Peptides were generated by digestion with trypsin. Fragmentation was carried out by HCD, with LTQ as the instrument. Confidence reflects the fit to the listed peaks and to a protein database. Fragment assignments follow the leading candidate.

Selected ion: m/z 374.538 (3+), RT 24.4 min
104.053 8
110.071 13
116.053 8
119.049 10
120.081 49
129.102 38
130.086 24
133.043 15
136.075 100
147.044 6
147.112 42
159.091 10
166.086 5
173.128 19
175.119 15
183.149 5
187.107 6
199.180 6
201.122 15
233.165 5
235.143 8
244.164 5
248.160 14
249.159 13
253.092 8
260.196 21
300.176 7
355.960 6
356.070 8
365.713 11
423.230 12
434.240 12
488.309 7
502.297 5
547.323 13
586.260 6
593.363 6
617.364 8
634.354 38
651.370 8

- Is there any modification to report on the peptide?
  No.

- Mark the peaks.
  147.11,y1
260.20,y2
593.36,y5
365.71,y6++
423.23,y7++
129.10,y1-H2O
130.09,y1-NH3
249.16,a2
253.09,int(DH)
110.07,imm(H)
120.08,imm(F)
136.08,imm(Y)

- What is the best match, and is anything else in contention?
  YIDHSFVLK [secure]

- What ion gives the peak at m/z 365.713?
  m/z 365.713 is assigned as y6++, that is, the last 6 residues (HSFVLK), charge 2+.

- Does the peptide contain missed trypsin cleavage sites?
  The peptide contains none.